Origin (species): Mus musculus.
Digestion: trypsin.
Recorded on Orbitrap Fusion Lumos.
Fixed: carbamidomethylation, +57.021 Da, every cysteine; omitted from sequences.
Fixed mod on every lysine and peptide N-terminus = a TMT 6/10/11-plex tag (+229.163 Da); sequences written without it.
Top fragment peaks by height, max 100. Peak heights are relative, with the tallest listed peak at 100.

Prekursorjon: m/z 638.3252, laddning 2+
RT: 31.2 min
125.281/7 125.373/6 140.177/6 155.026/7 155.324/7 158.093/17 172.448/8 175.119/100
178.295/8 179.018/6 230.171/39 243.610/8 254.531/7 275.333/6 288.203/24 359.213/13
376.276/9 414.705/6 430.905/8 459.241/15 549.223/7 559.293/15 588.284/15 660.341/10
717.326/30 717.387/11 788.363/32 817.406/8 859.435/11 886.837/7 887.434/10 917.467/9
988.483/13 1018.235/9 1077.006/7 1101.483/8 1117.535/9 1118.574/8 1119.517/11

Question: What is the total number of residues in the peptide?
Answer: 9 residues long.

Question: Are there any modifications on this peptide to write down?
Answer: The answer is no.

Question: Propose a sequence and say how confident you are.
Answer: NDEEAVVDR
How sure: firm

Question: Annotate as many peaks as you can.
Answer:
m/z 158.093: y1-17
m/z 175.119: y1
m/z 230.171: cleaved tag
m/z 459.241: b2
m/z 588.284: b3
m/z 717.326: b4
m/z 788.363: b5
m/z 817.406: y7
m/z 887.434: b6
Looks chimeric with: EAETQAEIR, charge 2, m/z 638.34; its peaks: y2 288.203, b3 559.293, b4 660.341, y6 717.387, b6 859.435, y8 917.467, b7 988.483